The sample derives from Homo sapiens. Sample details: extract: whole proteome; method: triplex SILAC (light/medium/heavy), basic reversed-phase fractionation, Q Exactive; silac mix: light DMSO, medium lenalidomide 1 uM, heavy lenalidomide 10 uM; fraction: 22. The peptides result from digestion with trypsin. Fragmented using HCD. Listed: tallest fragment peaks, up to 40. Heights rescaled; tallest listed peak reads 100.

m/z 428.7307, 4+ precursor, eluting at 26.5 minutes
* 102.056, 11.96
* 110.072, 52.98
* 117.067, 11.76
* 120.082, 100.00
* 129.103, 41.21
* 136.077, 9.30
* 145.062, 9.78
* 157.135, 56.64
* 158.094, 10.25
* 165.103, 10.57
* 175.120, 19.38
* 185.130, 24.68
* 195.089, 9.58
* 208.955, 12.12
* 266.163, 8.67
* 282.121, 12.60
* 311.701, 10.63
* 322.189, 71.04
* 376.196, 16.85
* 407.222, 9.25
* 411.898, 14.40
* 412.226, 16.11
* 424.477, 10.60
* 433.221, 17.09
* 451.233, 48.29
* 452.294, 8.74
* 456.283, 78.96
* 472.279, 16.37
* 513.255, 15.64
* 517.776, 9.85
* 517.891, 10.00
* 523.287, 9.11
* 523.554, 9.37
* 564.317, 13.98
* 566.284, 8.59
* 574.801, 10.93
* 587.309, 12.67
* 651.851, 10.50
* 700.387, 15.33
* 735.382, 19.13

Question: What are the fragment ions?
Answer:
  175.12 y1
  322.19 y2
  451.23 y3
  564.32 y4
  735.38 y6
  651.85 y11^2
  523.29 y13^3
  145.06 b2
  282.12 b3
  517.78 b10^2
  574.80 b11^2
  158.09 y1-17
  433.22 y3-18
  566.28 b11-17^2
  117.07 a2
  424.48 p-17^4
  195.09 int. GH
  266.16 int. HK
  102.06 imm. E
  110.07 imm. H
  120.08 imm. F

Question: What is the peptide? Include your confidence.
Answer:
1. SGHKPDNIKGNLEFR (firm, 99%)